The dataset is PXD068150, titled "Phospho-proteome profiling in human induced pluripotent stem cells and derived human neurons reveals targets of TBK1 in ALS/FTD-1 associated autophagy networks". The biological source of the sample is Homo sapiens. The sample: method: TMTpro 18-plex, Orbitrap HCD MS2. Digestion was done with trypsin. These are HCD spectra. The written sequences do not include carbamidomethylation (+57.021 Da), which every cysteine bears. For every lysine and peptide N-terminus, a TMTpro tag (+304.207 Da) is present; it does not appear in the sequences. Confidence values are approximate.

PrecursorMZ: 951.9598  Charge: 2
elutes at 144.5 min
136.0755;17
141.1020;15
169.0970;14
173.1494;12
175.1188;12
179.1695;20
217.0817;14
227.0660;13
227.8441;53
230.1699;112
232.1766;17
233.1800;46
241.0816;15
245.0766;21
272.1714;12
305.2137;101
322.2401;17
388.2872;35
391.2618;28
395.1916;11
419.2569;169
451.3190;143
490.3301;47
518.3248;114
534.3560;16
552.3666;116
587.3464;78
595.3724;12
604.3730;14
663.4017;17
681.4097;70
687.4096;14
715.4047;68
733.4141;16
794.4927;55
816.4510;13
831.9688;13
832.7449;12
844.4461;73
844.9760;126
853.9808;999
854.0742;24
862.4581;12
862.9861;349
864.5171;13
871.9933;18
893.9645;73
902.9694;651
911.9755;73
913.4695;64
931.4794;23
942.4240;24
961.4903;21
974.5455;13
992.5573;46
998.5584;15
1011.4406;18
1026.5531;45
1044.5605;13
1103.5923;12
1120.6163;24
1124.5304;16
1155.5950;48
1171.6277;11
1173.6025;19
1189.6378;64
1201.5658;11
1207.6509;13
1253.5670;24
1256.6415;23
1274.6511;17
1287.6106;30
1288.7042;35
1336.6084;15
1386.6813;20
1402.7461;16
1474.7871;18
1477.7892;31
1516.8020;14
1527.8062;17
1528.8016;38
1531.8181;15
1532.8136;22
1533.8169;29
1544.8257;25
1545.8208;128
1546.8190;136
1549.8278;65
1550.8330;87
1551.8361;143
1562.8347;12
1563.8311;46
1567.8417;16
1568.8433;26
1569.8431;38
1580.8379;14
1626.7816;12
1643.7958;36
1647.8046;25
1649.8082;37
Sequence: NVS(ph)QES(ph)LETK, 99%
Theoretical neutral mass: 1901.9034 Da
Share of listed intensity explained: 35%
Bond coverage: 7 of 9
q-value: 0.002
From protein: Telomere-associated protein RIF1 (RIF1, Q5UIP0)
Neutral mass: 1901.905 Da
Fragment ions: whole tag = 305.2137, a1 = 391.2618, b1 = 419.2569, y1 = 451.3190, a2 = 490.3301, b2 = 518.3248, y2-H2O = 534.3560, y2 = 552.3666, b3-H3PO4 = 587.3464, y3-H2O = 663.4017, y3 = 681.4097, b4-H3PO4 = 715.4047, y4 = 794.4927, b5-H3PO4 = 844.4461, parent-H3PO4(2+) = 902.9694, b5 = 942.4240, y5 = 961.4903, y6-H3PO4 = 992.5573, b6-H3PO4 = 1011.4406, y7-H3PO4 = 1120.6163, b7-H3PO4 = 1124.5304, y7-NH3 = 1201.5658, b8-H3PO4 = 1253.5670, y8-H3PO4 = 1287.6106, y9-H3PO4 = 1386.6813